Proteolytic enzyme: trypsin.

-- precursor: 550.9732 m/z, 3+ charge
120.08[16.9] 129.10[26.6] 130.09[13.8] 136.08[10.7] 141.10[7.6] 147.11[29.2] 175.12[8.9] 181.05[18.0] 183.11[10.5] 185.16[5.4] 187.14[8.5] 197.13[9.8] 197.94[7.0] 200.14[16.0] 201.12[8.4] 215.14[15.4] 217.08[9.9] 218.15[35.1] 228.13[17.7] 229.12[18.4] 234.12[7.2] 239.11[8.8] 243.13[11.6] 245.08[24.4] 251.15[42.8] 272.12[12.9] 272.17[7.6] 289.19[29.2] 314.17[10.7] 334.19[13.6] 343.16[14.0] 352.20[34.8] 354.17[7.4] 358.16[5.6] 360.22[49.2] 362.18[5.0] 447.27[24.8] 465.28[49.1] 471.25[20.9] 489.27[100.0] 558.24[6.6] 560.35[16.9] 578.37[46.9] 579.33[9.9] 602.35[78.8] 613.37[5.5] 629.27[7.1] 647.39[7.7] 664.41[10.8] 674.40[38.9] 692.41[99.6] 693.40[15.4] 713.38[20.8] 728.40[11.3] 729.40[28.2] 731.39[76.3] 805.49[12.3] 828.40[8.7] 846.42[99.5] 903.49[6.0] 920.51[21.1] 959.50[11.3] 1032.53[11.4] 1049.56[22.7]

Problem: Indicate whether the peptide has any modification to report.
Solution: No.

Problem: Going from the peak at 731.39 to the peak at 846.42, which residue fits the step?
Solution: Between the peaks lies a gap of 115.03, matching aspartate (D), for which the residue mass is 115.03.

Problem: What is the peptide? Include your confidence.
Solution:
  LHTLLNLDEIEAAAK (99%)

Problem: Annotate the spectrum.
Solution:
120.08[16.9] [n/a] 129.10[26.6] [y1-H2O] 130.09[13.8] [y1-NH3] 136.08[10.7] [n/a] 141.10[7.6] [n/a] 147.11[29.2] [y1] 175.12[8.9] [n/a] 181.05[18.0] [n/a] 183.11[10.5] [n/a] 185.16[5.4] [n/a] 187.14[8.5] [TL-CO internal] 197.13[9.8] [TL-H2O internal] 197.94[7.0] [n/a] 200.14[16.0] [y2-H2O] 201.12[8.4] [y2-NH3] 215.14[15.4] [TL internal] 217.08[9.9] [DE-CO internal] 218.15[35.1] [y2] 228.13[17.7] [LN internal] 229.12[18.4] [LD internal] 234.12[7.2] [n/a] 239.11[8.8] [HT internal] 243.13[11.6] [EI internal] 245.08[24.4] [DE internal] 251.15[42.8] [b2] 272.12[12.9] [EAA internal] 272.17[7.6] [n/a] 289.19[29.2] [y3] 314.17[10.7] [IEA internal] 334.19[13.6] [b3-H2O] 343.16[14.0] [NLD internal] 352.20[34.8] [b3] 354.17[7.4] [n/a] 358.16[5.6] [LDE internal] 360.22[49.2] [y4] 362.18[5.0] [n/a] 447.27[24.8] [b4-H2O] 465.28[49.1] [b4] 471.25[20.9] [y5-H2O] 489.27[100.0] [y5] 558.24[6.6] [n/a] 560.35[16.9] [b5-H2O] 578.37[46.9] [b5] 579.33[9.9] [n/a] 602.35[78.8] [y6] 613.37[5.5] [n/a] 629.27[7.1] [n/a] 647.39[7.7] [n/a] 664.41[10.8] [a6] 674.40[38.9] [b6-H2O] 692.41[99.6] [b6] 693.40[15.4] [n/a] 713.38[20.8] [y7-H2O] 728.40[11.3] [n/a] 729.40[28.2] [n/a] 731.39[76.3] [y7] 805.49[12.3] [b7] 828.40[8.7] [n/a] 846.42[99.5] [y8] 903.49[6.0] [b8-NH3] 920.51[21.1] [n/a] 959.50[11.3] [y9] 1032.53[11.4] [b9-NH3] 1049.56[22.7] [b9]

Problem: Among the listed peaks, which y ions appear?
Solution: y1, y2, y3, y4, y5, y6, y7, y8 and y9.

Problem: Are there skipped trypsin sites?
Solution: None present.

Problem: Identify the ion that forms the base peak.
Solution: The ion observed at m/z 489.27 is y5. It represents the last 5 residues (EAAAK), charge 1+.

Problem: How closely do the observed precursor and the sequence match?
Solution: From the calculated m/z, 550.9736, an error of -0.6 ppm follows.